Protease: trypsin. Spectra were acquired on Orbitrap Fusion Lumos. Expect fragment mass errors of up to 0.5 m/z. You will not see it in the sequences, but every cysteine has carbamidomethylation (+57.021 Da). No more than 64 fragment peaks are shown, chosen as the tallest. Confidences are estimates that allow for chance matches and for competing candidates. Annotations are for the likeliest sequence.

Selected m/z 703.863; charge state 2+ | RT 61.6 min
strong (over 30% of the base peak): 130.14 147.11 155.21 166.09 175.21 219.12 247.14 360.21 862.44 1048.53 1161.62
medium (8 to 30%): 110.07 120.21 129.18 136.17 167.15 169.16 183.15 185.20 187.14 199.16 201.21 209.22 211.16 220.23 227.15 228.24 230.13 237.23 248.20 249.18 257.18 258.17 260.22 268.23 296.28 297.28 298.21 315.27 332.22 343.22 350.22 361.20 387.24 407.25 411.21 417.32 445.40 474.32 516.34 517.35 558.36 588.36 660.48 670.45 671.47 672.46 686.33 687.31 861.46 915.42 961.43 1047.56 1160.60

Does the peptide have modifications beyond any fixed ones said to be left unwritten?
Yes, record oxidation on M1.

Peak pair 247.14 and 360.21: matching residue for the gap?
For a gap of 113.07, the match is leucine or isoleucine (L/I), with residue mass 113.08.

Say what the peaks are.
175.21 is y1; 387.24 is y3; 516.34 is y4; 861.46 is y7; 1047.56 is y9; 1160.60 is y10; 247.14 is b2; 360.21 is b3; 257.18 is y2-NH3; 120.21 is a1; 219.12 is a2; 332.22 is a3

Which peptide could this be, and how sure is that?
#1 M(ox)VLSVTEDELVR	99%

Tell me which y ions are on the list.
y1, y3, y4, y7, y9 and y10.

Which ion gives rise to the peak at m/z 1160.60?
The peak at m/z 1160.60 is assigned to y10, which represents the last 10 residues (LSVTEDELVR), charge 1+.